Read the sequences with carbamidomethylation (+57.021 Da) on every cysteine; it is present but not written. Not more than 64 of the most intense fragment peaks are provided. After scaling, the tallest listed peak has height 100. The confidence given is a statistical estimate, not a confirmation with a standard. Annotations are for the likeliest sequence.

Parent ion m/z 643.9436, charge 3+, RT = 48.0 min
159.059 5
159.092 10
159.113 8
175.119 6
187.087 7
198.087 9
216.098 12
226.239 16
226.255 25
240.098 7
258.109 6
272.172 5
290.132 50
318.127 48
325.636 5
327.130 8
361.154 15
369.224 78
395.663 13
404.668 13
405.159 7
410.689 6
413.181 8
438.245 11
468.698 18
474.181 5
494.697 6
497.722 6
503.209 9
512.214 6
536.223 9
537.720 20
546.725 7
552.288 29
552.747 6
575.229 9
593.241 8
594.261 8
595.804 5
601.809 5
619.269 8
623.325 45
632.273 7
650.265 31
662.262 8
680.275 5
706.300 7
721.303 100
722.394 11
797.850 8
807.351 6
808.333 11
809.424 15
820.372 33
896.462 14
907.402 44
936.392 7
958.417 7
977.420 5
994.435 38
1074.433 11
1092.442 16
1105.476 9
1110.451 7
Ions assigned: 175.119 y1 +R, 272.172 y2 +P, 369.224 y3 +P, 536.223 y4 +S(+79.97), 650.265 y5 +N, 325.636 y5^2, 721.303 y6 +A, 361.154 y6^2, 820.372 y7 +V, 410.689 y7^2, 907.402 y8 +S, 994.435 y9 +S, 497.722 y9^2, 318.127 b2 +MW, 405.159 b3 +S, 593.241 b5 +ST, 680.275 b6 +S, 808.333 b7 +Q, 936.392 b8 +Q, 1110.451 b10 +SS, 438.245 y4-H3PO4, 552.288 y5-H3PO4, 623.325 y6-H3PO4, 722.394 y7-H3PO4, 809.424 y8-H3PO4, 896.462 y9-H3PO4, 1105.476 y10-NH3, 552.747 y10-H2O^2, 797.850 y15-H2O^2, 474.181 b4-H2O, 575.229 b5-H2O, 662.262 b6-H2O, 1092.442 b10-H2O, 290.132 a2, 198.087 internal SQ-H2O, 216.098 internal SQ, 159.092 imm W
Plausible peptides:
* MWSSTSQQSSVANS(+79.97)PPR (prob. 99%)
Molecular formula: C76H121N24O31PS | Monoisotopic mass: 1928.8088 Da | Error: +0.1 ppm | Intensity explained: 75% | Cleavages seen: 14 of 16 | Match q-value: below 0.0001

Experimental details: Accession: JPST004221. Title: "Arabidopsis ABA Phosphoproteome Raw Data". The sample comes from Arabidopsis thaliana. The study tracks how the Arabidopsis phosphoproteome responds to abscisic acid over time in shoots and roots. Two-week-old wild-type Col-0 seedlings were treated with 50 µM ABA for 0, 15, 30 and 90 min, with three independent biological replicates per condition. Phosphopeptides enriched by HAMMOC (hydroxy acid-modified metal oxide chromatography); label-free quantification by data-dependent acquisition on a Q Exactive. Digestion: trypsin. Acquisition details: instrument Q Exactive, fragmentation HCD.